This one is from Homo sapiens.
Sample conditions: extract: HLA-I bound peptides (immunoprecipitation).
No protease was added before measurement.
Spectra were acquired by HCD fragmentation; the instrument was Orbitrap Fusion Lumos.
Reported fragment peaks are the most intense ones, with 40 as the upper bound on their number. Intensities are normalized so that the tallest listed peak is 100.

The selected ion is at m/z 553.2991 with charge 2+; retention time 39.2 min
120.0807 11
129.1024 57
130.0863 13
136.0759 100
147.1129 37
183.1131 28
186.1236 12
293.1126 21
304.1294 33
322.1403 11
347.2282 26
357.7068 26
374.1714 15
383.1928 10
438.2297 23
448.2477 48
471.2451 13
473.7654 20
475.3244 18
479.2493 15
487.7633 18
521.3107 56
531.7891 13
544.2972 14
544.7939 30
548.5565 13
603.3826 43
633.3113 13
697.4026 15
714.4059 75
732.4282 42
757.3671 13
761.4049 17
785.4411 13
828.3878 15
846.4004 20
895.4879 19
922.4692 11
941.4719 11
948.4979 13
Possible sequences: {"[Gln->pyro-Glu]-QVYEQKSLK": "99%"}
Modifications: cyclisation to pyroglutamate on the N-terminus; Elemental formula: C50H80N12O16; Calculated mass: 1104.5815 Da; Explained intensity: 57%; Cleavages seen: 7 of 8; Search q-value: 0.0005; Precursor neutral mass: 1104.584 Da; Order not shown by the fragments: Q1-V2
Labelled peaks:
136.0759: Imm-Y
129.1024: y_1-H2O
448.2477: y_7 2+
603.3826: y_5
732.4282: y_6
147.1129: y_1
183.1131: a_2
357.7068: y_6-H2O 2+
347.2282: y_3
293.1126: internal-YE
846.4004: b_7
895.4879: y_7
475.3244: y_4
828.3878: b_7-H2O
374.1714: b_3
544.2972: precursor-H2O 2+
130.0863: y_1-NH3
471.2451: b_8-H2O 2+
941.4719: b_8-H2O